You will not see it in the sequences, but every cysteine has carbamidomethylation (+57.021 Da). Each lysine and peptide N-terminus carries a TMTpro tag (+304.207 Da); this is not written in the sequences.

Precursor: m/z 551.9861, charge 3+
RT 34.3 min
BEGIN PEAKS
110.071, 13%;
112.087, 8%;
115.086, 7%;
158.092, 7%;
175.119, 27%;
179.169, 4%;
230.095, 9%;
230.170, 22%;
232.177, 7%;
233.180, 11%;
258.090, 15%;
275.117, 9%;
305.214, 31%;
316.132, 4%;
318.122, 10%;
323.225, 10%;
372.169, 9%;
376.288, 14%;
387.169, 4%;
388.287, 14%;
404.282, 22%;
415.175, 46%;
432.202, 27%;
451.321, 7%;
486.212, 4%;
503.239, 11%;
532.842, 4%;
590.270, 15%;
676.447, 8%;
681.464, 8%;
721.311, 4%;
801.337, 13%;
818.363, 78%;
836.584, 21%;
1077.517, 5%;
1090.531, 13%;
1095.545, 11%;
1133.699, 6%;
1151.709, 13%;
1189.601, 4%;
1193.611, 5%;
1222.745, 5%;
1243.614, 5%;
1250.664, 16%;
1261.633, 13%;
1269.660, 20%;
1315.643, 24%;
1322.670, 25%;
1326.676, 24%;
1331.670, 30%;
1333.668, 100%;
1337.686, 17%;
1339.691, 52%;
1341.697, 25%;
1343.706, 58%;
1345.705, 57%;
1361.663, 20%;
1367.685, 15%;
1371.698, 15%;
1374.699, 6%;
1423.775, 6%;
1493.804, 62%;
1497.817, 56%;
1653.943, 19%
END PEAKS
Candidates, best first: {"VKPMSAPCR": "almost certain, 99%"}
Bonds covered: 7 of 8 | From protein: Microtubule-associated protein 4 (Map4, Q5M7W5) | Location: 863-871 | Organism: Rattus norvegicus | Measured neutral mass: 1652.936 Da | Order not shown by the fragments: P7-C8
Ion assignments: 818.363 [y7] | 415.175 [y3-17] | 305.214 [cleaved tag] | 175.119 [y1] | 432.202 [y3] | 404.282 [b1] | 836.584 [b2] | 1653.943 [prec] | 1250.664 [y8] | 590.270 [y5] | 376.288 [a1] | 1151.709 [b5] | 801.337 [y7-17] | 503.239 [y4] | 318.122 [y2-17] | 112.087 [imm R-17] | 158.092 [y1-17] | 1133.699 [b5-18] | 1222.745 [b6] | 721.311 [y6] | 316.132 [int(PMS)] | 387.169 [int(PMSA)] | 532.842 [b4^2] | 486.212 [y4-17]

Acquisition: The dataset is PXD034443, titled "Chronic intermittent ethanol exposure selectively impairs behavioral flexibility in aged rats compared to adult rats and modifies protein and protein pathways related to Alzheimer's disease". Sample organism: Rattus norvegicus. The sample: material: hippocampus; time: young adult (8 weeks old at start); tmt mix: ethanol gavage and water gavage rats; fraction: 19. The peptides result from digestion with trypsin. These spectra were measured on Q Exactive HF.